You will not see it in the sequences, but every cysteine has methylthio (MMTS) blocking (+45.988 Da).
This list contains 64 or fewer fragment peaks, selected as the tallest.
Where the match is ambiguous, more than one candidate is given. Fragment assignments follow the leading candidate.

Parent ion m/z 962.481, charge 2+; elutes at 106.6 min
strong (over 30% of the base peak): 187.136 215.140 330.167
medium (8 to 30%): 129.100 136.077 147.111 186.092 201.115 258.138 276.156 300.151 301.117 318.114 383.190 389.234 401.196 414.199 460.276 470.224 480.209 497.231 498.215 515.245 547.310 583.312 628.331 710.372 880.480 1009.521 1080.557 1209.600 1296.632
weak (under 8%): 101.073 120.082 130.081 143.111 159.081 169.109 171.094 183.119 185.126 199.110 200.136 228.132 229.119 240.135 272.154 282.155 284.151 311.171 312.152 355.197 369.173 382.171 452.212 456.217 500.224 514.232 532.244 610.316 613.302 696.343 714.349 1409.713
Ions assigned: immonium Y = 136.077; y1 = 147.111; b2 = 215.140; int(NL) = 228.132; int(ID) = 229.119; y2 = 276.156; int(DAN) = 301.117; b3-H2O = 312.152; b3 = 330.167; b4-H2O = 383.190; int(IDAN) = 414.199; y4 = 460.276; b5-H2O = 497.231; b5-NH3 = 498.215; b5 = 515.245; y5 = 547.310; b6-H2O = 610.316; b6 = 628.331; y6 = 710.372; y8 = 880.480; y9 = 1009.521; y10 = 1080.557; y11 = 1209.600; y12 = 1296.632; y13 = 1409.713
Interpretation: TIDANLSEAEGIYSALEK
Confidence: 99%
Molecular formula: C83H134N20O32 | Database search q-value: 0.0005 | Measured neutral mass: 1922.947 Da

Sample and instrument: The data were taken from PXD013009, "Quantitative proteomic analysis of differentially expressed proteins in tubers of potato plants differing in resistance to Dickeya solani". Sample species: Solanum tuberosum. Conditions of this sample: material: tuber tissue. The protease used was trypsin. The instrument used was Q Exactive.